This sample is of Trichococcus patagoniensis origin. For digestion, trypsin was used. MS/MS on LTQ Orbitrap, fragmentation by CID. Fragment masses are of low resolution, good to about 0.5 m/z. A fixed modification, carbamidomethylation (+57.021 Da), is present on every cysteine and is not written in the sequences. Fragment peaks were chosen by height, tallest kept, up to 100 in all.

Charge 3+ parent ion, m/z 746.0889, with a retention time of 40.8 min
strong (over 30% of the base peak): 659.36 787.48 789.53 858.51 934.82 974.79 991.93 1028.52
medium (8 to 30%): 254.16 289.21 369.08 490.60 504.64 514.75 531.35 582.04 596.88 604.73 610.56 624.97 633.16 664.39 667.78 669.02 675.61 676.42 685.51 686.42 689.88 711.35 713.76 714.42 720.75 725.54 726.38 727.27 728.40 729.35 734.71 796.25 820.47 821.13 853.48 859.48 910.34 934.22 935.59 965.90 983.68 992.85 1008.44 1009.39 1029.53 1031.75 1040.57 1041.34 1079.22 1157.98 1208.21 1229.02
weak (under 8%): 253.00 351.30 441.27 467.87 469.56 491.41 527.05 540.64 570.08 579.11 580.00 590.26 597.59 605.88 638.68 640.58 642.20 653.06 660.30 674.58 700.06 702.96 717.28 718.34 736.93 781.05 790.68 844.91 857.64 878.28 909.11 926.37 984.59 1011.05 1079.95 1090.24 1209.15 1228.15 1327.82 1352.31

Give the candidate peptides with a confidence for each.
RPDLDAKLVAEGIAKQLENR (very high, 99%)

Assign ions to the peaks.
254.16 b_2, 289.21 y_2, 369.08 b_3, 531.35 y_4, 604.73 b_11^2, 659.36 y_5, 660.30 y_5 M+1, 664.39 y_12^2, 689.88 b_13^2, 725.54 b_14^2, 787.48 y_6, 789.53 b_15^2, 820.47 y_15^2, 853.48 b_16^2, 858.51 y_7, 859.48 y_7 M+1, 910.34 b_17^2, 934.82 y_17^2, 974.79 b_18^2, 991.93 y_18^2, 1028.52 y_9, 1029.53 y_9 M+1, 1031.75 b_19^2 or y_19-H2O^2, 1040.57 y_19^2, 1327.82 y_12

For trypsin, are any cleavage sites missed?
missed=2; after K7 and K15.

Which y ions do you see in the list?
y2, y4, y5, y6, y7, y9, y12, y15, y17, y18 and y19.

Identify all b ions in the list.
b2, b3, b11, b13, b14, b15, b16, b17 and b18.